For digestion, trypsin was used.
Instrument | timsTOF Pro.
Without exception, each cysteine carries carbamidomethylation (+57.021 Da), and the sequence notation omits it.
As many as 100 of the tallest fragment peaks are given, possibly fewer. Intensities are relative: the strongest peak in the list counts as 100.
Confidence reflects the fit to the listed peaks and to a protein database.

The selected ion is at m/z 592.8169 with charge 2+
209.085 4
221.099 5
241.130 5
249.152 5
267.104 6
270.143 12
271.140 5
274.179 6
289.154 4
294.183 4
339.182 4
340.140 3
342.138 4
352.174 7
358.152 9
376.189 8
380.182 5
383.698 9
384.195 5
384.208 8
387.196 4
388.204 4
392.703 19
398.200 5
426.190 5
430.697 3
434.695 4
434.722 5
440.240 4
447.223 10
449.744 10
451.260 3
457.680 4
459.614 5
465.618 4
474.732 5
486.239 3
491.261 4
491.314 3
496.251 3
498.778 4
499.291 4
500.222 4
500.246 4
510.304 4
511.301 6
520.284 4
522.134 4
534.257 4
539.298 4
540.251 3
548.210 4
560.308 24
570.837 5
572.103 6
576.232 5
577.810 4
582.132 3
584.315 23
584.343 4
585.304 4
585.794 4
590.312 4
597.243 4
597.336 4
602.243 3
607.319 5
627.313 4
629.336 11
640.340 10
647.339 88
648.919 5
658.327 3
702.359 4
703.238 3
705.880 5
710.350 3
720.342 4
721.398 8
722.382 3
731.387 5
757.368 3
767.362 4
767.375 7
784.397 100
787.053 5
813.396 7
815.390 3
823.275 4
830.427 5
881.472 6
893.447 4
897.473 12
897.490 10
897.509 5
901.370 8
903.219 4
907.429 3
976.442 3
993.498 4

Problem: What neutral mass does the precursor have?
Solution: (m/z − 1.00728) × 2 = 1183.619 Da.

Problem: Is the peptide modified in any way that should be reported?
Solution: Negative.

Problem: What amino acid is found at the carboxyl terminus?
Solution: R, that is, arginine.

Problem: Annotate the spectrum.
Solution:
y3 376.189
y4 447.223
y5 560.308
y6 647.339
y7 784.397
y7++ 392.703
y8 897.473
y9++ 498.778
y6-H2O 629.336
y7-NH3 767.375
y7-H2O++ 383.698
y8-H2O++ 440.240
b3-H2O 270.143
b5-H2O 520.284
int LHSL 451.260

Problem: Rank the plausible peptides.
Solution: TSVLHSLASNR, 0.99

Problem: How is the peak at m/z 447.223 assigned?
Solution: Assignment for m/z 447.223: y4, i.e. the last 4 residues (ASNR), charge 1+.

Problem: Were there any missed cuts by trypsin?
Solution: It has none.

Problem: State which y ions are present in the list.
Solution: y3, y4, y5, y6, y7, y8 and y9.

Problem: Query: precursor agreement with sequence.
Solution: Using the theoretical m/z of 592.8227, one obtains an error of -9.9 ppm.